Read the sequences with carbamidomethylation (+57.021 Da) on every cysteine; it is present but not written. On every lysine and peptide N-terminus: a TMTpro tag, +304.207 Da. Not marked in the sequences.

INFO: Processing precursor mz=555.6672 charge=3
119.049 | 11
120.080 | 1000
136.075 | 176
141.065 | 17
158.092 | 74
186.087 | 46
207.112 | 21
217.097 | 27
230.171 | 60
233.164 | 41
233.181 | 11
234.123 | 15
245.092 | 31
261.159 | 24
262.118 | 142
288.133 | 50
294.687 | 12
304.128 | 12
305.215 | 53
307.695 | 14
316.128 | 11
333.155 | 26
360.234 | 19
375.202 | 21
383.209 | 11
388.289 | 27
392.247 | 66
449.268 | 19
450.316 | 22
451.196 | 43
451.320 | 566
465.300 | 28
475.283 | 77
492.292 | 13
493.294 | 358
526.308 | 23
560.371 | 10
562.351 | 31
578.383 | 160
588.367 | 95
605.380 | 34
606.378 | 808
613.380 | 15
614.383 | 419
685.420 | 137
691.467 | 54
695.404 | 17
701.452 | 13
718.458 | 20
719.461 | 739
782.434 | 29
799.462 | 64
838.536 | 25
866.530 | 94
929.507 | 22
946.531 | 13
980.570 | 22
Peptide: STILFNAYK [99%]
Elemental formula: C66[13C]14H127N13[15N]4O20
Monoisotopic mass: 1663.9794 Da
Backbone bonds with an ion: 8 of 8
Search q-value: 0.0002
Annotated peaks: 120.080 imm(F), 606.378 b3, 719.461 b4, 451.320 y1, 614.383 y2, 493.294 b2, 136.075 imm(Y), 578.383 a3, 262.118 int FN, 685.420 y3, 588.367 b3-18, 866.530 b5, 475.283 b2-18, 158.092 int NA-28, 392.247 b1, 799.462 y4, 691.467 a4, 305.215 intact tag, 186.087 int NA, 233.164 int LF-28, 782.434 y4-17, 465.300 a2, 333.155 int FNA, 838.536 a5, 261.159 int LF, 980.570 b6, 929.507 y5-17, 375.202 int LFN, 234.123 int FN-28, 307.695 y2^2+, 701.452 b4-18, 946.531 y5

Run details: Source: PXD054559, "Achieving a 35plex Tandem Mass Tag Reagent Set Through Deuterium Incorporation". The material is from Homo sapiens. The sample: material: cells. Proteins were cut into peptides with trypsin. Fragmentation used: HCD.